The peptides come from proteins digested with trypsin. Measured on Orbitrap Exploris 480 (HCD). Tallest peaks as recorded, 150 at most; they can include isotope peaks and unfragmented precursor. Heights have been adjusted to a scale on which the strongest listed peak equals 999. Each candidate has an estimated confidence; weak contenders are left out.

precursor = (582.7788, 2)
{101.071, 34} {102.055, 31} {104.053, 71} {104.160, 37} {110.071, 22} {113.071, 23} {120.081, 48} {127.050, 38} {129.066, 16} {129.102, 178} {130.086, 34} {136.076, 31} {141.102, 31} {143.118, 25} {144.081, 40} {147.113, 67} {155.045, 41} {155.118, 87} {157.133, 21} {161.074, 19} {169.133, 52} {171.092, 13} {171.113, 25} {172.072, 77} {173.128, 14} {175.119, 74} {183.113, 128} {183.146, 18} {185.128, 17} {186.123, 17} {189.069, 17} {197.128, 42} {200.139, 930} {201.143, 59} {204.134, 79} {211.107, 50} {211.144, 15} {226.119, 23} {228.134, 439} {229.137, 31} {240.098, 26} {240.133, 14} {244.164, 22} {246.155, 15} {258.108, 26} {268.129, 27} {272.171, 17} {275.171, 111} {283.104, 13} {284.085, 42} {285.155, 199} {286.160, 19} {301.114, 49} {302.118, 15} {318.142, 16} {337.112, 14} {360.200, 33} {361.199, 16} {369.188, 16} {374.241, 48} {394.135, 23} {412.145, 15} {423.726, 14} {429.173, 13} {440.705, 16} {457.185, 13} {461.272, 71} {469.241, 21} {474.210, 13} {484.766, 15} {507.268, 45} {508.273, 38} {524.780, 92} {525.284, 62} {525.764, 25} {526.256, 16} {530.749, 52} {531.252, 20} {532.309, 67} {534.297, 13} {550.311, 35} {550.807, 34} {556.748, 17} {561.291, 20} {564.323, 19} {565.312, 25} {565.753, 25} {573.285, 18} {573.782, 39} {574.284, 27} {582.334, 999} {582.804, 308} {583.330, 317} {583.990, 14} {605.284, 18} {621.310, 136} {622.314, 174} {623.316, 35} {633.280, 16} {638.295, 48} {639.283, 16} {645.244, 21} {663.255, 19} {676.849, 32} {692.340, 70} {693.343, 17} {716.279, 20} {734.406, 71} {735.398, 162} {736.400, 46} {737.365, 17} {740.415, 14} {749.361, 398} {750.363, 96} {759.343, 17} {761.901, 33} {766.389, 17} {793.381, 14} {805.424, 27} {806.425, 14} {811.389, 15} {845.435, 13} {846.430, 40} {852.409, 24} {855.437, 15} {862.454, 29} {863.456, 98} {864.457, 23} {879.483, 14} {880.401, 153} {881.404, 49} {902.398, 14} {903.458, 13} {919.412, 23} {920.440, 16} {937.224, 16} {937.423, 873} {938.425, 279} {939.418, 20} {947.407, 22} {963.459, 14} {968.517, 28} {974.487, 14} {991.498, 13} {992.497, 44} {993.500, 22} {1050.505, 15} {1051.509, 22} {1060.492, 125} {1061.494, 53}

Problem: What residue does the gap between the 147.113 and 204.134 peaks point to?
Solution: Spacing 57.021 -> glycine (G), residue mass 57.021.

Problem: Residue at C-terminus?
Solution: K (lysine).

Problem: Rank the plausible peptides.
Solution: NLGMGC(cam)ASVAGK, very high, 99%

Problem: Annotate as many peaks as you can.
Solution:
147.113 → y1+
204.134 → y2+
275.171 → y3+
374.241 → y4+
461.272 → y5+
532.309 → y6+
692.340 → y7+
749.361 → y8+
880.401 → y9+
440.705 → y9++
937.423 → y10+
1050.505 → y11+
228.134 → b2+
285.155 → b3+
129.102 → y1-H2O+
130.086 → y1-NH3+
186.123 → y2-H2O+
919.412 → y10-H2O+
211.107 → b2-NH3+
268.129 → b3-NH3+
200.139 → a2+
101.071 → int(AG-CO)
129.066 → int(AG)
143.118 → int(LG-CO)
161.074 → int(GM-CO)
171.113 → int(LG)
189.069 → int(GM)
104.053 → immonium M
201.143 → a2+ M+1
229.137 → b2+ M+1
286.160 → b3+ M+1
693.343 → y7+ M+1
750.363 → y8+ M+1
881.404 → y9+ M+1
938.425 → y10+ M+1
Likely co-fragmented peptide: GNEQINFNAR, charge 2, m/z 581.78; its peaks: b2+ 172.072, y1+ 175.119, y2+ 246.155, b3+ 301.114, y3+ 360.200, b4+ 429.173, y4+ 507.268, y5+ 621.310, y7+ 862.454, y8+ 991.498